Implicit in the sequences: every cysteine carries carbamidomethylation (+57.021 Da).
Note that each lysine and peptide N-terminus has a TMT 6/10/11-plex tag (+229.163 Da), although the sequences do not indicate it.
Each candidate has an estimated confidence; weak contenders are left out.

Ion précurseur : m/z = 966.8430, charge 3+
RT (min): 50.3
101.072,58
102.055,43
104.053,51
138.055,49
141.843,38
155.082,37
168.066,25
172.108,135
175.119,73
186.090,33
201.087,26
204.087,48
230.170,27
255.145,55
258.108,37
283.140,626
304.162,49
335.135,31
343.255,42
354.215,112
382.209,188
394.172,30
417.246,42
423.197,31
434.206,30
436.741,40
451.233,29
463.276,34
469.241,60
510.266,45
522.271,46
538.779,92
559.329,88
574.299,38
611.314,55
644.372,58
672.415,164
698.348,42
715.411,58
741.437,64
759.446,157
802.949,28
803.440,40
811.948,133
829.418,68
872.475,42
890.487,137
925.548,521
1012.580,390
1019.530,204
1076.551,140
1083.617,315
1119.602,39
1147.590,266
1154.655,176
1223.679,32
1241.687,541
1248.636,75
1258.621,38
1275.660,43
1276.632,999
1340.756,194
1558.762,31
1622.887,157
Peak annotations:
- 101.072: imm Q
- 102.055: imm E
- 104.053: imm M
- 155.082: int(PG)
- 175.119: y1
- 201.087: int(AE)
- 230.170: cleaved tag
- 258.108: int(EGA)
- 283.140: int(PGQ)
- 304.162: y2
- 343.255: b1
- 382.209: int(PGQV)
- 417.246: y3
- 463.276: y8++
- 469.241: int(PGQVS)
- 559.329: b3
- 644.372: y5
- 672.415: b4
- 715.411: y6
- 741.437: b5-H2O
- 759.446: b5
- 802.949: y16-H2O++
- 803.440: y16-NH3++
- 811.948: y16++
- 872.475: b6-H2O
- 890.487: b6
- 925.548: y8
- 1012.580: y9
- 1019.530: b7
- 1076.551: b8
- 1083.617: y10
- 1147.590: b9
- 1154.655: y11
- 1223.679: y12-H2O
- 1241.687: y12
- 1248.636: a10
- 1258.621: b10-H2O
- 1276.632: b10
- 1340.756: y13
- 1558.762: b13
- 1622.887: y16
Match: ISEISMEGAEPGQVSAASPLANLIER
Est. probability: 99%
Modified residues: only the fixed ones
Elemental formula: C121[13C]4H209N32[15N]O43S
Calculated monoisotopic mass: 2897.5007 Da
Error: +2.2 ppm
Matched intensity: 85%

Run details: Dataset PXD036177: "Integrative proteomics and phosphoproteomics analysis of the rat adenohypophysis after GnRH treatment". The sample analysed here came from Rattus norvegicus. Experimental condition: material: adenohypophysis; multiplexed conditions: negative control and GnRH (gonadorelin) treated. The proteins were cleaved with trypsin. The spectra come from Q Exactive HF, and fragmentation was by HCD.